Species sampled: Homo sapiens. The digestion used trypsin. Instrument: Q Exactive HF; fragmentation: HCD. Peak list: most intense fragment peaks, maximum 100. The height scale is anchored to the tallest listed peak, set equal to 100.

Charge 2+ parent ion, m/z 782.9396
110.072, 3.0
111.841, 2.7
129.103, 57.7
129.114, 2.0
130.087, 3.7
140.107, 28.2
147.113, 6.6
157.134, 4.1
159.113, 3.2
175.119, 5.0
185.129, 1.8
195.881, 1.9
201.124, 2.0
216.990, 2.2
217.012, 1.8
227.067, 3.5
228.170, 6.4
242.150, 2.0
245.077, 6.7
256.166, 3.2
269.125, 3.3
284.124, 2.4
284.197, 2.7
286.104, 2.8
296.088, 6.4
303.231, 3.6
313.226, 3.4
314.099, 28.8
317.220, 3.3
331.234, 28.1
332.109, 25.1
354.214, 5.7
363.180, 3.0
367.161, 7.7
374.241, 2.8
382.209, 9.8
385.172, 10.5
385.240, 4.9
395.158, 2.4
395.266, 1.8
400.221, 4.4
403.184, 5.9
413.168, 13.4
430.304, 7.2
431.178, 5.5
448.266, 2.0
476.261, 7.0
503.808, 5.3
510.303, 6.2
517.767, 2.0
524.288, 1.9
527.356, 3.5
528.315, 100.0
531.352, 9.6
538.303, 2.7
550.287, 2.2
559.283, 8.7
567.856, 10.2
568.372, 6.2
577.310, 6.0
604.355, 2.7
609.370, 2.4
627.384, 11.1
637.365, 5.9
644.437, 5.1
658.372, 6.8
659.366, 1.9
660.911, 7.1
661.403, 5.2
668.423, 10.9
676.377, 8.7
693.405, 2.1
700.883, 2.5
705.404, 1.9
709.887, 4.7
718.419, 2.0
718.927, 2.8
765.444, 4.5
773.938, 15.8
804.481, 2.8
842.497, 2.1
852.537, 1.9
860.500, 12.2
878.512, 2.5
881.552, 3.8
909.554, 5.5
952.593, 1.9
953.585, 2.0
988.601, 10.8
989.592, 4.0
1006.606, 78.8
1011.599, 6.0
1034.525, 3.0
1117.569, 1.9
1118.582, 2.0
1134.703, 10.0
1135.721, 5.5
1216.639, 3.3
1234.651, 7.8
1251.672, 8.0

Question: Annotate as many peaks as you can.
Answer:
* 147.113 = y1 +K
* 331.234 = y2 +K(prop)
* 430.304 = y3 +V
* 531.352 = y4 +T
* 644.437 = y5 +L
* 852.537 = y7 +AH
* 909.554 = y8 +G
* 1006.606 = y9 +P
* 503.808 = y9 2+
* 1134.703 = y10 +K
* 567.856 = y10 2+
* 660.911 = y12 2+ +SV
* 718.419 = y13 2+ +D
* 245.077 = b2 +ED
* 332.109 = b3 +S
* 431.178 = b4 +V
* 1034.525 = b10
* 517.767 = b10 2+
* 1234.651 = b12 +TV
* 709.887 = b13 2+ +K(prop)
* 129.103 = y1-H2O
* 130.087 = y1-NH3
* 313.226 = y2-H2O
* 988.601 = y9-H2O
* 989.592 = y9-NH3
* 227.067 = b2-H2O
* 314.099 = b3-H2O
* 413.168 = b4-H2O
* 1117.569 = b11-H2O
* 1216.639 = b12-H2O
* 700.883 = b13-H2O 2+
* 403.184 = a4
* 773.938 = prec-H2O 2+
* 201.124 = int. TV
* 228.170 = int. VK
* 284.197 = int. VK(prop)
* 354.214 = int. KPGA
* 363.180 = int. PGAH
* 476.261 = int. PGAHL
* 577.310 = int. PGAHLT
* 110.072 = imm H
* 718.927 = y13 2+ iso1
* 1118.582 = b11-H2O iso1

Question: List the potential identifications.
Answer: {"EDSVKPGAHLTVK(prop)K": 0.90}

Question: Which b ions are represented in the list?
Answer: b2, b3, b4, b10, b12 and b13.

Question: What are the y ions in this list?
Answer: y1, y2, y3, y4, y5, y7, y8, y9, y10, y12 and y13.

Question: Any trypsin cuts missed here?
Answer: None were missed.